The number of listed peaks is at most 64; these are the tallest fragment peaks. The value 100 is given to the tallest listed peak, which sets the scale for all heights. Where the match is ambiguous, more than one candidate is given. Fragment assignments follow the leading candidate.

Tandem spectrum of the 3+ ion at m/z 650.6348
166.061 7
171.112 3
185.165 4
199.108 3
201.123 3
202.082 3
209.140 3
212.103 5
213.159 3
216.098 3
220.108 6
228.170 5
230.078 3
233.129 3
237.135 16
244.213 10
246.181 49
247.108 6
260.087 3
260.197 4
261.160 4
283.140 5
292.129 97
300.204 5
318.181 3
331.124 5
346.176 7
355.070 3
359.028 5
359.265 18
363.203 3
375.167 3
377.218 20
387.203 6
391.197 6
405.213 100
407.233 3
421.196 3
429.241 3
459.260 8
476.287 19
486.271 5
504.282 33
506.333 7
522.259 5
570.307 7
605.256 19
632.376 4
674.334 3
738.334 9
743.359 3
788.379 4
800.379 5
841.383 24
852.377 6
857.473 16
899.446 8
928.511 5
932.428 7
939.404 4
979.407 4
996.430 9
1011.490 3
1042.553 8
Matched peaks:
209.140	a2
237.135	b2
260.197	y2
407.233	y3
421.196	b8 2+
522.259	y4
674.334	y6-CH4SO
738.334	y6
788.379	y7-CH4SO
841.383	b8
852.377	y7
932.428	y9-CH4SO
939.404	y8
979.407	y9-NH3
996.430	y9
1011.490	b10
Candidate: VHPTFSGDIGSNSEDM[+15.9949]IK - 0.90
Monoisotopic mass: 1948.8837 Da
Precursor error: -0.6 ppm
Share of listed intensity explained: 16%
Backbone bonds with an ion: 9 of 17
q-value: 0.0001
From protein: AVL9/DENND6 domain-containing protein (EHI_078290, C4M548)
Location: 378-395
Organism: Entamoeba histolytica
Stretches of unproven order: V1-H2, P3-D8, S13-E14, I17-K18

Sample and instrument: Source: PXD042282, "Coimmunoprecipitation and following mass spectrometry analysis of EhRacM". The origin of the sample is Entamoeba histolytica HM-1:IMSS. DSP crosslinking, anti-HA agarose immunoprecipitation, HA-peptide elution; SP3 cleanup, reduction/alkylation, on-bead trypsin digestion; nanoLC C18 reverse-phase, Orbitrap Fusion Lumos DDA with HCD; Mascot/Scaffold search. Sample conditions: strain: HM-1:IMSS; material: trophozoites; genotype: empty vector (pEhEx-HA mock); treatment: DSP crosslinking; medium: BIS medium; extract: anti-HA co-immunoprecipitation eluate. Proteins were proteolysed with trypsin. Mass spectrometer used: Orbitrap Fusion Lumos.